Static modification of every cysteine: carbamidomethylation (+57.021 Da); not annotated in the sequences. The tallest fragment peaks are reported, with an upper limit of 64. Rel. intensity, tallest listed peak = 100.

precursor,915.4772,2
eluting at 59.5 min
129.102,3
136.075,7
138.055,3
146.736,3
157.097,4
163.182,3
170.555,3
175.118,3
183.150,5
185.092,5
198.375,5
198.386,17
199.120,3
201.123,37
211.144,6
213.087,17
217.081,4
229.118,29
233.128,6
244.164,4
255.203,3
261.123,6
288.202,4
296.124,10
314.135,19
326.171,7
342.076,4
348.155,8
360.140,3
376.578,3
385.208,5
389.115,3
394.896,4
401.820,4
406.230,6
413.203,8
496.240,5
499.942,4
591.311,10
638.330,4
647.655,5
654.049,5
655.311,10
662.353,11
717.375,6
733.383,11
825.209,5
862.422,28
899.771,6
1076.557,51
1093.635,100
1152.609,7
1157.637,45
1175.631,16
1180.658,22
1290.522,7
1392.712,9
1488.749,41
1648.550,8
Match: DILPSEVTIEAAGQTGTK
Probability correct: 0.99
Alternative assignments: nothing close
Mods: none; Elemental formula: C78H132N20O30; Cleavages seen: 9 of 17; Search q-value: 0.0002; Measured neutral mass: 1828.940 Da; Order not fixed by the main ion series: D1-I2, P4-E6, T8-I9, G13-Q14, T15-K18
Fragment matches: {"129.102": "y1-H2O", "157.097": "int PS-CO", "183.150": "int LP-CO", "185.092": "int PS", "201.123": "a2", "211.144": "int LP", "217.081": "int SE", "229.118": "b2", "296.124": "int PSE-H2O", "314.135": "int PSE", "385.208": "int IEAA", "406.230": "y4", "413.203": "int PSEV", "591.311": "y6", "662.353": "y7", "733.383": "y8", "862.422": "y9", "1076.557": "y11", "1175.631": "y12", "1488.749": "y15"}

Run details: The biological source of the sample is Schistosoma mansoni. The sample: material: esophageal fragment of adult worm; time: adult, 45 days after mouse infection. Enzymatic digestion was performed using trypsin. Analysis was carried out on Q Exactive HF.